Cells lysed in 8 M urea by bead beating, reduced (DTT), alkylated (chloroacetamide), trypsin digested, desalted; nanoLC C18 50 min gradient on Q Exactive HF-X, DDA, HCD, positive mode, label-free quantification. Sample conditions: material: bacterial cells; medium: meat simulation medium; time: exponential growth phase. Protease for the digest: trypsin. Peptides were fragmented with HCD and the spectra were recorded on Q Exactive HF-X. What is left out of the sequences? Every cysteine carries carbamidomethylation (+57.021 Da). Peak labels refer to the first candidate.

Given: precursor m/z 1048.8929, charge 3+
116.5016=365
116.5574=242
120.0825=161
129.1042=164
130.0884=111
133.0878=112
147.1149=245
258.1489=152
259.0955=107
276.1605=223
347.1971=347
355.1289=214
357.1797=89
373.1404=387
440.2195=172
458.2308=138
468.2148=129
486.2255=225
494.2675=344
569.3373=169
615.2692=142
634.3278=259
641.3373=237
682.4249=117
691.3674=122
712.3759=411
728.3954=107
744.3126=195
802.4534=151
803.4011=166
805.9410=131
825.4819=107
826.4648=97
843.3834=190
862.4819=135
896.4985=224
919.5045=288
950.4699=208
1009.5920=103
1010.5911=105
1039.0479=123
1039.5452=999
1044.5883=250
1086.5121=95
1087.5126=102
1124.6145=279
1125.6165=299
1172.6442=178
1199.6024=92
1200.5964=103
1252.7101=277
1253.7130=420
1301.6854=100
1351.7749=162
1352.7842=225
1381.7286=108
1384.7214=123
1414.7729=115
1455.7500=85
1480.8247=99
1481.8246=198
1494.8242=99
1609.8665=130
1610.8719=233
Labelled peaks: 120.0825 Imm-F | 129.1042 a2 | 130.0884 y1-NH3 | 147.1149 y1 | 691.3674 b14++ | 803.4011 y7 | 950.4699 y8 | 1124.6145 b11 | 1125.6165 b11 M+1 | 1381.7286 b14 | 1494.8242 b15
Match: VGIILASHGEFAEGILQSGAMIFGEQENVK
Confidence: weak
Runners-up: none found
Observed mass: 3143.657 Da
Likely also present: EENIEEVKDIAIAFFAEK, 2+, precursor 1048.05. Ions: 259.0955 b2 | 276.1605 y2 | 347.1971 y3 | 373.1404 b3 | 486.2255 b4 | 494.2675 y4 | 615.2692 b5 | 641.3373 y5 | 712.3759 y6 | 744.3126 b6 | 843.3834 b7 | 896.4985 y8 | 1086.5121 b9 | 1199.6024 b10 | 1252.7101 y11 | 1351.7749 y12 | 1480.8247 y13 | 1609.8665 y14